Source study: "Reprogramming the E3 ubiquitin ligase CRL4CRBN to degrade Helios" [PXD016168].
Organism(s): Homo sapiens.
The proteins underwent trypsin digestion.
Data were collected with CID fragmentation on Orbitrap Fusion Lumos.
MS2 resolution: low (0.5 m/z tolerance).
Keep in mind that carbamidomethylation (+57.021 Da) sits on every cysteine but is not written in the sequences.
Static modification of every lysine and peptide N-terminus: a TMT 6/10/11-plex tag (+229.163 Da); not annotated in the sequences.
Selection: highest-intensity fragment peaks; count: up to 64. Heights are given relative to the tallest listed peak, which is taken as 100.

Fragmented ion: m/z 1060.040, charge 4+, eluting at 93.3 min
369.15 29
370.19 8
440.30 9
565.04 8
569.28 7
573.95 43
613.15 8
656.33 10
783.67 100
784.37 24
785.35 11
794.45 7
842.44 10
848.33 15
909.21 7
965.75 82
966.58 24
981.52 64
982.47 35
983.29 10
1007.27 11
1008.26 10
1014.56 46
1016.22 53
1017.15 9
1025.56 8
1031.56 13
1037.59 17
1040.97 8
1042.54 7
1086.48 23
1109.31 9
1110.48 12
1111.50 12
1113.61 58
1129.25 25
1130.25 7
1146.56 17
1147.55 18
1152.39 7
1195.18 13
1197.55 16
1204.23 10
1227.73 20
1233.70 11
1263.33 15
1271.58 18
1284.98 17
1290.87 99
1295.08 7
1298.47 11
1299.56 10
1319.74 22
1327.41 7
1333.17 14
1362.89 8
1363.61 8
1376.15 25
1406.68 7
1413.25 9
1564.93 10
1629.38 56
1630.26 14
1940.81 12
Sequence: GGPQPQHSQPPPQPPAVTPEPVALSSQTSEPVESEAPPR (high)
Modified residues: only the fixed ones | Theoretical neutral mass: 4236.1290 Da | Explained intensity: 43% | Cleavages seen: 16 of 38 | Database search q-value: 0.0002 | From protein: Large proline-rich protein BAG6 (BAG6, P46379) | Species: Homo sapiens
Peak assignments:
369.15,y3
370.19,y3 isotope
440.30,y4
573.95,b9++
656.33,y6
783.67,b13++
794.45,b6
965.75,b17++
981.52,y9
982.47,y9 isotope
1016.22,b18++
1110.48,y10
1129.25,b20++
1146.56,b9
1195.18,y23-H2O++
1197.55,y11
1204.23,y23++
1298.47,y12
1299.56,y12 isotope
1362.89,b25++
1406.68,b26++